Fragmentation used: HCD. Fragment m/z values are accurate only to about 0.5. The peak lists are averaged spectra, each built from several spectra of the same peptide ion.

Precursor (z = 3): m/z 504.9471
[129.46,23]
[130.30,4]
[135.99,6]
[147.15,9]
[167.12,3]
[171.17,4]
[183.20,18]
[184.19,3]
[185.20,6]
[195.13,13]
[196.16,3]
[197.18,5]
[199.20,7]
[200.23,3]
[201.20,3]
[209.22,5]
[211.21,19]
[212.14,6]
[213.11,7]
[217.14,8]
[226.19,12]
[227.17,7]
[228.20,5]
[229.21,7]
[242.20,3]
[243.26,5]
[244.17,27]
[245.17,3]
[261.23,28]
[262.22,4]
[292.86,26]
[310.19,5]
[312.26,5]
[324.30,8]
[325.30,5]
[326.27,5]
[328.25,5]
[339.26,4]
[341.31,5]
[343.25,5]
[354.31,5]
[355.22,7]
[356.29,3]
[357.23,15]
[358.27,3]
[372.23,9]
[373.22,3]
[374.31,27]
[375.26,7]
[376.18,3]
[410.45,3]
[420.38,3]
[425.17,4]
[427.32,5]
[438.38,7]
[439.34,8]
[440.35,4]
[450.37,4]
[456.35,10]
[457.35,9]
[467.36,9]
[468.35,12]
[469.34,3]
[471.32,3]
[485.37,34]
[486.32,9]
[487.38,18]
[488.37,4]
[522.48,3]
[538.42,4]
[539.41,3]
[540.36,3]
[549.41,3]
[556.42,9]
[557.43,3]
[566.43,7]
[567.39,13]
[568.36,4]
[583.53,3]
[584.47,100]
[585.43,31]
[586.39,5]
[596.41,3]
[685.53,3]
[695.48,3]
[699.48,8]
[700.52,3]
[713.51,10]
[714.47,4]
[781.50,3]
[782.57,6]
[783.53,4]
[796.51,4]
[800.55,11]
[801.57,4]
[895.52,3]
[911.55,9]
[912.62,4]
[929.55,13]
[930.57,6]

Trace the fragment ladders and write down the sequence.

The precursor is at m/z 504.9471, its charge is 3+, and its neutral mass is 1511.819 Da.

y series from the C-terminal end, starting value H2O + H+ (19.018):
y1 147.15: +128.13 = K/Q
y2 261.23: +114.08 = N
y3 374.31: +113.08 = L/I
y4 487.38: +113.07 = L/I
y5 584.47: +97.09 = P
y6 699.48: +115.01 = D
y7 800.55: +101.07 = T
The gap from the last y ion to the whole peptide (MH+) is 712.28, which corresponds to residues not identified by this step

b series, read from the N-terminus, starting from a proton (1.007):
b2 244.17: +243.16 = possibly D + K/Q, or E + N, or G + W, or R + S
b3 372.23: +128.06 = K/Q
b4 485.37: +113.14 = L/I
b6 713.51: +228.14 = possibly D + L/I, or E + V, or M + P, or N + N

The steps fix (243.16 Da)(K/Q)L(228.14 Da)TDPLLN(K/Q), where a mass stands for residues that they leave open. L is written for L/I.

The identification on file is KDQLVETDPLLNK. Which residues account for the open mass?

KD accounts for the 243.16 gap (calc. 243.122).
VE accounts for the 228.14 gap (calc. 228.111).
Calculated mass 1511.820 Da; observed 1511.819 Da.

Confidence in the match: firm
Matched peaks: y5 584.47, b4 485.37, y5 M+1 585.43, y2 261.23, b2 244.17, y3 374.31, b5^2 or y5^2 292.86, y4 487.38, b6^2 357.23, y8 or b8 929.55, b5-17 or y5-17 567.39, b2-18 226.19, b4-17 468.35, y7 800.55, b6 713.51, b8-18^2 or y8-18^2 456.35, b3 372.23, b4-18 467.36, a5 556.42, b4 M+1 486.32, y1 147.15, b8-18 or y8-18 911.55, y6 699.48, y3 M+1 375.26, y7 M+1 801.57, b6 M+1 714.47, y4 M+1 488.37, y6 M+1 700.52, b3 M+1 373.22